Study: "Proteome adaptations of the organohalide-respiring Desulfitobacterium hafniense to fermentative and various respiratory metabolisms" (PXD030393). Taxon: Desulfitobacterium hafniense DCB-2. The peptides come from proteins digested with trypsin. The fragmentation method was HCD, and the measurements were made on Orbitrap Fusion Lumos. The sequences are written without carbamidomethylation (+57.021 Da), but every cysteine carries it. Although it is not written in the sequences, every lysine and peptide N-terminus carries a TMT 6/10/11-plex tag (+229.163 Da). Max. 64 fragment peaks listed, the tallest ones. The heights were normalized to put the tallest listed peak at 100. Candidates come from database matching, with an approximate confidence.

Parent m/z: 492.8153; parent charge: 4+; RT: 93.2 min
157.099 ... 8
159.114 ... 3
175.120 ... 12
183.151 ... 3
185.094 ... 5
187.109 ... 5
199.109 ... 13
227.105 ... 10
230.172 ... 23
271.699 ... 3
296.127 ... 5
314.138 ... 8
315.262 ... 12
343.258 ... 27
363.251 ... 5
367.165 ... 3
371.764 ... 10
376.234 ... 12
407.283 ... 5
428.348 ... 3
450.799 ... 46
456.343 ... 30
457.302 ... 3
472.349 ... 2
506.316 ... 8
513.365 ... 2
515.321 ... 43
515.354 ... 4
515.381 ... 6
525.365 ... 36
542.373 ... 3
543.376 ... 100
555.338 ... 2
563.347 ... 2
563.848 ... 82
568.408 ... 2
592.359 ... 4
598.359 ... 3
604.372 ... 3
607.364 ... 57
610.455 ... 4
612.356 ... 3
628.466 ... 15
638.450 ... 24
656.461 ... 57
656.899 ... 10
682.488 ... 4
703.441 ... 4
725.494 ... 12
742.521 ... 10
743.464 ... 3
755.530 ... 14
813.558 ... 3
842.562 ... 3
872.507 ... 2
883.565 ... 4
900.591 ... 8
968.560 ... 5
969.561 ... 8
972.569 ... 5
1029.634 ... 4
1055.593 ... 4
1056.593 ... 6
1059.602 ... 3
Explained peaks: 175.120 -> y1 +R | 742.521 -> y4 +PIK | 371.764 -> y4(2+) | 813.558 -> y5 +A | 407.283 -> y5(2+) | 900.591 -> y6 +S | 450.799 -> y6(2+) | 1029.634 -> y7 +E | 515.321 -> y7(2+) | 563.848 -> y8(2+) +P | 376.234 -> y8(3+) | 607.364 -> y9(2+) +S | 656.899 -> y10(2+) +V | 343.258 -> b1 +I | 456.343 -> b2 +I | 543.376 -> b3 +S | 656.461 -> b4 +I | 755.530 -> b5 +V | 842.562 -> b6 +S | 515.354 -> y2-17 | 725.494 -> y4-17 | 363.251 -> y4-17(2+) | 883.565 -> y6-17 | 506.316 -> y7-18(2+) | 555.338 -> y8-17(2+) | 598.359 -> y9-18(2+) | 525.365 -> b3-18 | 638.450 -> b4-18 | 315.262 -> a1 | 428.348 -> a2 | 515.381 -> a3 | 628.466 -> a4 | 157.099 -> internal SP-28 | 159.114 -> internal VS-28 | 185.094 -> internal SP | 187.109 -> internal VS | 199.109 -> internal PE-28 | 227.105 -> internal PE | 296.127 -> internal SPE-18 | 314.138 -> internal SPE | 568.408 -> internal PIK | 230.172 -> cleaved tag
Match: IISIVSPESAPIKR
Match confidence: confident
Other candidates: none
Mods: only the fixed ones
Chemical formula: C84[13C]8H160N20[15N]2O24
Share of listed intensity explained: 91%
Bonds covered: 11 of 13
Source protein: Putative regulatory protein Dhaf_3895 (Dhaf_3895, B8FSC3)
Taxon: Desulfitobacterium hafniense